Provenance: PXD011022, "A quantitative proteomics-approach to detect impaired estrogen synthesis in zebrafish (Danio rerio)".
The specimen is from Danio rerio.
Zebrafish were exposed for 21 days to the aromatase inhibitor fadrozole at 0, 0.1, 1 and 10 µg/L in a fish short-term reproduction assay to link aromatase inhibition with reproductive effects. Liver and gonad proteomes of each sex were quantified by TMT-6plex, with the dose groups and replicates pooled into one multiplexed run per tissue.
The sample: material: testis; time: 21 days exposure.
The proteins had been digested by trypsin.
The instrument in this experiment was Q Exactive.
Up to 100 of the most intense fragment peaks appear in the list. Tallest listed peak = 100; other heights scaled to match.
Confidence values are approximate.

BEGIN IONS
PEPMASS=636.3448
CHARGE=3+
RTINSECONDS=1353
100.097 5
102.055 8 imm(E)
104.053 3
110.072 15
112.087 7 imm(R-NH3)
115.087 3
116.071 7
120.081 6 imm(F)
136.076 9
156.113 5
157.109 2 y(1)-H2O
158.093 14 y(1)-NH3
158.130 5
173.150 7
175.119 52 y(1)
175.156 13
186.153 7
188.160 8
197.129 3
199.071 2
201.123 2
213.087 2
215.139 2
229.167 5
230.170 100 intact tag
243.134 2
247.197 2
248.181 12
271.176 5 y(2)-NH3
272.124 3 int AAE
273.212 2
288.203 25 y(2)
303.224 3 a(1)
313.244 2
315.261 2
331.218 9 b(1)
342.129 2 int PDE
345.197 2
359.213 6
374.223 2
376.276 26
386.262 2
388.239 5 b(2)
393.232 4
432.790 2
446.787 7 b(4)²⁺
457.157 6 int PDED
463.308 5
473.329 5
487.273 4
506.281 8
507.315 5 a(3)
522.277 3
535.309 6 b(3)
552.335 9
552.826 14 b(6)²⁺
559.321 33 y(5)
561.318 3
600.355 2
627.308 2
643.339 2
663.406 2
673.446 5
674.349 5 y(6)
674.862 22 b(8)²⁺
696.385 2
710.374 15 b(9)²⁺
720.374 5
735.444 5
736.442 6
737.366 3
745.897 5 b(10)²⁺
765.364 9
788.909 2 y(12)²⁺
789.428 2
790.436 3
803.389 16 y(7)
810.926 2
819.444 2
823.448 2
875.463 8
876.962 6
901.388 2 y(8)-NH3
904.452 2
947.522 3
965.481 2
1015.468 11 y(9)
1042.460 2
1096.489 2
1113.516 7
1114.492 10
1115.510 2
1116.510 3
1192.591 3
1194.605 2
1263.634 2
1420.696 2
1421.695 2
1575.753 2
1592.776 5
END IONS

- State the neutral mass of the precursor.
  First m/z − 1.00728, then × 3: 1906.013 Da.

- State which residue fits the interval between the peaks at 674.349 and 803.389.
  The distance between the peaks is 129.040, which fits the residue mass of glutamate (E), 129.043.

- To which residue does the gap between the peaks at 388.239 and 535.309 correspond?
  Observed difference: 147.070. Matching residue: phenylalanine (F). Residue mass: 147.068.

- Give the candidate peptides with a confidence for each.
  [+229.1629]-TGFK[+229.1629]PDEDAAELR, secure, 99%

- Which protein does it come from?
  Annexin (anxa3b, Q5U369), residues 32 to 44.

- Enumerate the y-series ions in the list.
  y1, y2, y5, y6, y7, y9 and y12.

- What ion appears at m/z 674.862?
  The m/z 674.862 peak is b(8)²⁺, meaning the first 8 residues (TGFKPDED), charge 2+.